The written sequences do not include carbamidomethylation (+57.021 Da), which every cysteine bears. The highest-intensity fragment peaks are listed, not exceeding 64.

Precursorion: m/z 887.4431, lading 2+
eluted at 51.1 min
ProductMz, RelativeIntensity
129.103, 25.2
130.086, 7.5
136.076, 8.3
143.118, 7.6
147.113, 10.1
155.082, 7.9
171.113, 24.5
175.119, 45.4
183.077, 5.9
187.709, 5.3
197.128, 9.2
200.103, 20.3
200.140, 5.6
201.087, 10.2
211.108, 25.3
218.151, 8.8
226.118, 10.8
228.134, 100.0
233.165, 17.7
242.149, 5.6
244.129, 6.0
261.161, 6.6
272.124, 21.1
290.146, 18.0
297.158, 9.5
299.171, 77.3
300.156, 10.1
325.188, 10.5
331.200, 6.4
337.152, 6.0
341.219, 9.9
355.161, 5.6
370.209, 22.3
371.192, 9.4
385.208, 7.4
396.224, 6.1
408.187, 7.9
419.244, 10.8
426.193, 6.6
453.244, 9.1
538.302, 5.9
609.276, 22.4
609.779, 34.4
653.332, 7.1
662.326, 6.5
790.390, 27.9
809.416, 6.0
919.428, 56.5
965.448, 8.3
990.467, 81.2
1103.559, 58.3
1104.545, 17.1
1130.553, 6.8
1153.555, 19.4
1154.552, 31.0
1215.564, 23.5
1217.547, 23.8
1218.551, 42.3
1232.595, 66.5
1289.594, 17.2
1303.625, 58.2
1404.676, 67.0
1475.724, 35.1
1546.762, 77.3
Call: VQAATAELAEQNEMLR, firm
Calculated monoisotopic mass: 1772.8727 Da | Cleavages seen: 12 of 15 | Protein: histidine kinase (MXAN_1553, Q1DC18) | Location: 449-464 | Stretches of unproven order: V1-Q2, N12-E13, M14-L15
Fragment ions: {"175.119": "y1", "183.077": "internal AE-H2O", "200.103": "internal QA", "200.140": "a2", "201.087": "internal AE", "211.108": "b2-NH3", "226.118": "internal AAT-H2O", "228.134": "b2", "244.129": "internal AAT", "299.171": "b3", "370.209": "b4", "385.208": "internal AELA", "419.244": "y3", "453.244": "b5-H2O", "653.332": "b7-H2O", "662.326": "y5", "790.390": "y6", "919.428": "y7", "990.467": "y8", "1103.559": "y9", "1215.564": "y10-NH3", "1232.595": "y10", "1303.625": "y11", "1404.676": "y12", "1475.724": "y13", "1546.762": "y14"}

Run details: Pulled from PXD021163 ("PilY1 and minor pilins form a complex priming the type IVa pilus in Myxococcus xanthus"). The analysed material came from Myxococcus xanthus DK 1622. Conditions of this sample: strain: DK1622 derivative. Protease for the digest: trypsin. Mass spectrometer used: Q Exactive.